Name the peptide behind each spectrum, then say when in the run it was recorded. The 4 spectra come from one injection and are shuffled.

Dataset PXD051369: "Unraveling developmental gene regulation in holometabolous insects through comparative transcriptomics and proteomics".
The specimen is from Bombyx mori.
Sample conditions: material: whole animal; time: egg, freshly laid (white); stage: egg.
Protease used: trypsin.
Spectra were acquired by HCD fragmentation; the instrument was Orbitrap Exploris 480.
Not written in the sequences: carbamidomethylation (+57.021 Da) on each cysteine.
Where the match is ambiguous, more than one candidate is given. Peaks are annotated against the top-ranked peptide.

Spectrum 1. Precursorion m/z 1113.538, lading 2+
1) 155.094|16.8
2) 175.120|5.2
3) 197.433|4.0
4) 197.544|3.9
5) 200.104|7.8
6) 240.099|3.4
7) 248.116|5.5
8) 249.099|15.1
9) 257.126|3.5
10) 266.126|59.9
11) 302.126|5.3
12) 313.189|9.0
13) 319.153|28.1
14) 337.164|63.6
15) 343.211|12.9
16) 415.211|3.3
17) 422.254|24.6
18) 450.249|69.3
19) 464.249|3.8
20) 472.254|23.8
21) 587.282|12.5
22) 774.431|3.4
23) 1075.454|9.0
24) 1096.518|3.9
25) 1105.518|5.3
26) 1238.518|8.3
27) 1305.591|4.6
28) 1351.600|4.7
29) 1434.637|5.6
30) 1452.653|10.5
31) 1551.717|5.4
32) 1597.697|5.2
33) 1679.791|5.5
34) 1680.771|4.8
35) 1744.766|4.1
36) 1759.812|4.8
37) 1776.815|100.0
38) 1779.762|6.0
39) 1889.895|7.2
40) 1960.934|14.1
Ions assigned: y_1 at 175.12; y_3 at 343.21; y_4 at 472.25; y_5 at 587.28; y_10 at 1075.45; y_11 at 1238.52; y_12 at 1351.60; y_13 at 1452.65; y_14 at 1551.72; y_16 at 1679.79; b_2 at 266.13; b_3 at 337.16; b_4 at 450.25; b_8 at 774.43; y_13-H2O at 1434.64; y_17-NH3 at 1759.81; b_2-H2O at 248.12; b_2-NH3 at 249.10; b_3-H2O at 319.15; a_4 at 422.25; internal QA at 200.10; internal QAI at 313.19
Likeliest peptide: HQAIPGAVTLYGANMDDEPAR
Confidence: 99%
Recorded at 81.8 min

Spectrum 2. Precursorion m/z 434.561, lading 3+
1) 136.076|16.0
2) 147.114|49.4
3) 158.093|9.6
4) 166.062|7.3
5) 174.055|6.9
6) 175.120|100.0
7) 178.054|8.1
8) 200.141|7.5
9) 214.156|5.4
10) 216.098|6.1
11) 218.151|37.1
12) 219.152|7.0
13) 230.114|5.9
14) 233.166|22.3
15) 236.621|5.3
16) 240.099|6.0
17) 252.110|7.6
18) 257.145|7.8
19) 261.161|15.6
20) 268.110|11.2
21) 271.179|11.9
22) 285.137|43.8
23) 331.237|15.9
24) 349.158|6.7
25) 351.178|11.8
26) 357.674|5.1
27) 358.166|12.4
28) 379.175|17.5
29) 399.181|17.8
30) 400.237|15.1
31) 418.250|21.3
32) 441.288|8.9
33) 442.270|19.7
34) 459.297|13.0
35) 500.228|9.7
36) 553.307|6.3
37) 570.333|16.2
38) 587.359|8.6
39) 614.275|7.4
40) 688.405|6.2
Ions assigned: y_1 at 147.11; y_2 at 218.15; y_3 at 331.24; y_4 at 459.30; y_5 at 587.36; y_6 at 688.41; b_2 at 285.14; b_3 at 399.18; b_4 at 500.23; b_5 at 614.28; b_6++ at 358.17; y_2-H2O at 200.14; y_4-H2O at 441.29; y_4-NH3 at 442.27; y_5-NH3 at 570.33; b_6-H2O++ at 349.16; a_2 at 257.15; internal NT at 216.10; internal TQ at 230.11; internal HN at 252.11
Likeliest peptide: FHNTNTQQLAK
Confidence: 99%
Recorded at 27.6 min

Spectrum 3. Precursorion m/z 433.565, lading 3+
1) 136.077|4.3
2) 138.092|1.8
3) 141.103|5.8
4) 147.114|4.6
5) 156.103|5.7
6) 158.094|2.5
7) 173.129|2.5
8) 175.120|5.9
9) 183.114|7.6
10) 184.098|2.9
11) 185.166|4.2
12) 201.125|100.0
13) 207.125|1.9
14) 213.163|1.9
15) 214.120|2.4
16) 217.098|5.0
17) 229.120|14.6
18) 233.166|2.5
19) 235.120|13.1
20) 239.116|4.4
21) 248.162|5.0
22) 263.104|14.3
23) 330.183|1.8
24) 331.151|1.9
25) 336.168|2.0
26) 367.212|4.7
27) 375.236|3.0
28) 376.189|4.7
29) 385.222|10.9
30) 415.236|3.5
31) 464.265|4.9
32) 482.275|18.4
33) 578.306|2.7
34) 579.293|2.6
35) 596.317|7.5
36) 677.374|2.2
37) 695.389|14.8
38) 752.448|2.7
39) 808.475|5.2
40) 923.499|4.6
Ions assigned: y_1 at 147.11; y_2 at 248.16; y_3 at 385.22; y_4 at 482.28; y_5 at 596.32; y_6 at 695.39; y_7 at 808.48; y_8 at 923.50; b_2 at 229.12; b_3 at 376.19; y_3-H2O at 367.21; y_4-H2O at 464.27; y_5-H2O at 578.31; y_5-NH3 at 579.29; y_6-H2O at 677.37; a_2 at 201.13; internal IV-CO at 185.17; internal PH-CO at 207.13; internal IV at 213.16; internal VN at 214.12; internal PH at 235.12; internal HT at 239.12; internal FD at 263.10; internal PHT at 336.17
Likeliest peptide: DLFDIVNPHTK
Confidence: 99%
Recorded at 93.6 min

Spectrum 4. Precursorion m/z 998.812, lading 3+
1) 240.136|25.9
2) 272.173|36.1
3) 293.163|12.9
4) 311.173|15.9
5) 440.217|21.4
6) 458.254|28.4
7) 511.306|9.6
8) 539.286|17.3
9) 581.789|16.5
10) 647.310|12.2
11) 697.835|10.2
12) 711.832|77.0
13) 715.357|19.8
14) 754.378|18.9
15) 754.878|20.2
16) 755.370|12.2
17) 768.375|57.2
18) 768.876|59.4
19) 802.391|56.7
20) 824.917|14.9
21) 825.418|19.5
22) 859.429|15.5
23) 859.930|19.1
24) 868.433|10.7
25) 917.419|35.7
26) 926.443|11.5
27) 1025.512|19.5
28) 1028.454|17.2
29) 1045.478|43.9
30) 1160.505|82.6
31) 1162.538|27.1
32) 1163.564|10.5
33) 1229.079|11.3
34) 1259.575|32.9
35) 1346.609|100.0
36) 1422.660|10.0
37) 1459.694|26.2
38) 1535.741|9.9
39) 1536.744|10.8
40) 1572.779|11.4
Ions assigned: y_2 at 272.17; y_3 at 458.25; y_6 at 715.36; y_7 at 802.39; y_8 at 917.42; y_9 at 1045.48; y_10 at 1160.51; y_11 at 1259.58; y_12 at 1346.61; y_13 at 1459.69; y_14 at 1572.78; b_2 at 240.14; b_3 at 311.17; b_4 at 440.22; b_5 at 539.29; b_8 at 926.44; b_9 at 1025.51; b_10++ at 581.79; b_11++ at 647.31; b_12 at 1422.66; b_12++ at 711.83; b_13 at 1535.74; b_13++ at 768.38; b_14++ at 824.92; b_15++ at 868.43; y_9-NH3 at 1028.45; b_3-H2O at 293.16; b_15-H2O++ at 859.43; b_13++ isotope at 768.88; b_14++ isotope at 825.42; b_15-H2O++ isotope at 859.93; b_13 isotope at 1536.74
Likeliest peptide: (-17.03)-QKAEVYSHVHMELISVDQDSGAEWPR
Confidence: 99%
Recorded at 95.4 min